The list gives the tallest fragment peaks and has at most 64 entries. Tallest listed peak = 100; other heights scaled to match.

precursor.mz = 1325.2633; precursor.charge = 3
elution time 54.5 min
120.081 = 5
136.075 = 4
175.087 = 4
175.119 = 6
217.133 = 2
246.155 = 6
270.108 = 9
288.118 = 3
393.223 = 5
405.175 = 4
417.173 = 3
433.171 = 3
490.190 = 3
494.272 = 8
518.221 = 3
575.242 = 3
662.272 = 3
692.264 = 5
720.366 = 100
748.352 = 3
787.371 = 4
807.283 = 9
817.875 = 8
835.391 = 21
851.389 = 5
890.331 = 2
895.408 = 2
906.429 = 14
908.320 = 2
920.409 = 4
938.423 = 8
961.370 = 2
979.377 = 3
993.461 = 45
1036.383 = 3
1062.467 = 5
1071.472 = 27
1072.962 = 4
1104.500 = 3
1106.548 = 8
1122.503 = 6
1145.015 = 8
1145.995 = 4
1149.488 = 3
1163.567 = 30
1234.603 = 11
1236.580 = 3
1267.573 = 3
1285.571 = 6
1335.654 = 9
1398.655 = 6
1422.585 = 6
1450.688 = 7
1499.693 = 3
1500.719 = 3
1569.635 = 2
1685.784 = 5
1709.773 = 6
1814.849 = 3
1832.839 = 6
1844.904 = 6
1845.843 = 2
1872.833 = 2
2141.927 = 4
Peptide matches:
1. YLGPFSGESPSYLTGEFPGDYGW[+15.9949]DTAGLSADPETFAR 70%
Neutral mass: 3972.768 Da
Annotation: F immonium (120.081); Y immonium (136.075); y1 (175.119); y2 (246.155); int. PGD (270.108); int. TGE (288.118); y3 (393.223); int. FPGD (417.173); int. PGDY (433.171); int. W[+15.9949]DTA (490.190); y4 (494.272); int. PFSGE (518.221); int. PGDYGW[+15.9949] (692.264); y6 (720.366); y15-H2O 2+ (817.875); y7 (835.391); b8 (851.389); y8 (906.429); b9-H2O (920.409); b9 (938.423); y9 (993.461); y20-H2O 2+ (1062.467); y20 2+ (1071.472); b11-H2O (1104.500); y10 (1106.548); b11 (1122.503); y21 2+ (1145.015); y11 (1163.567); y12 (1234.603); b12-H2O (1267.573); b12 (1285.571); y13 (1335.654); b13 (1398.655); y14 (1450.688); b14 (1499.693); y16 (1709.773); b17 (1832.839); y17 (1872.833); y20 (2141.927)

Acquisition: Source organism: Arabidopsis thaliana. Conditions of this sample: strain: Col-0; genotype: wild type; material: thylakoid grana fraction. The peptides result from digestion with trypsin. The instrument was Q Exactive, and the fragmentation method was HCD.